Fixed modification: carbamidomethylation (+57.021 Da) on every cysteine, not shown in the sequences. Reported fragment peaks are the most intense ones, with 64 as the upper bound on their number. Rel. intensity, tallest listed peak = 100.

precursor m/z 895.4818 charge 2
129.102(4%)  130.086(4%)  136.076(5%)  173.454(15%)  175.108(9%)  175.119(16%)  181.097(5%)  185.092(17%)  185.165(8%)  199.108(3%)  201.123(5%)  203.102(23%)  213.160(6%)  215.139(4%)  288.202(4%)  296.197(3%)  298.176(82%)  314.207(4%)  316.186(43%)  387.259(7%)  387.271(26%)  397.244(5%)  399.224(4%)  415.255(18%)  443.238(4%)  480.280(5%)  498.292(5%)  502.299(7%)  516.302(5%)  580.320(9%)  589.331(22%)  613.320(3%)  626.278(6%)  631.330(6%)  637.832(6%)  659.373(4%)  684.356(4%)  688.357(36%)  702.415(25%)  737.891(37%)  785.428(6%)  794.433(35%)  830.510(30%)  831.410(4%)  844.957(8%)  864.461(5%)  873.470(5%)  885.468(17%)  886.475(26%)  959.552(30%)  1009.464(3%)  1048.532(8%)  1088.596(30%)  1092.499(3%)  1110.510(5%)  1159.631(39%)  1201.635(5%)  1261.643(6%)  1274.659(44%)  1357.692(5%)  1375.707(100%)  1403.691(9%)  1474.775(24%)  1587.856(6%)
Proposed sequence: TTLVTDAEEKLSDVLR (prob. 99%)
Protein's organism: Sulfurospirillum multivorans
Order taken from the database: none
Fragment ions: 175.12: y1 +R; 288.20: y2 +L; 387.27: y3 +V; 502.30: y4 +D; 589.33: y5 +S; 702.42: y6 +L; 830.51: y7 +K; 959.55: y8 +E; 480.28: y8²⁺; 1088.60: y9 +E; 1159.63: y10 +A; 580.32: y10²⁺; 1274.66: y11 +D; 637.83: y11²⁺; 1375.71: y12 +T; 688.36: y12²⁺; 1474.78: y13 +V; 737.89: y13²⁺; 1587.86: y14 +L; 794.43: y14²⁺; 844.96: y15²⁺ +T; 203.10: b2 +TT; 316.19: b3 +L; 415.26: b4 +V; 516.30: b5 +T; 631.33: b6 +D; 831.41: b8 +AE; 1201.64: b11 +EKL; 1403.69: b13 +SD; 1357.69: y12-H2O; 785.43: y14-H2O²⁺; 185.09: b2-H2O; 298.18: b3-H2O; 397.24: b4-H2O; 498.29: b5-H2O; 613.32: b6-H2O; 684.36: b7-H2O; 175.11: a2; 387.26: a4; 886.48: parent-H2O²⁺; 185.17: LV-CO internal; 201.12: VT internal; 213.16: LV internal; 215.14: TL internal; 296.20: TLV-H2O internal; 314.21: TLV internal

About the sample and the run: Species listed for the study: Sulfurospirillum multivorans and Sulfurospirillum cavolei NBRC 109482. Experimental condition: material: cells; extract: crude extract, short SDS gel cleanup. Proteins were proteolysed with trypsin. Instrument: Orbitrap Fusion; fragmentation: HCD.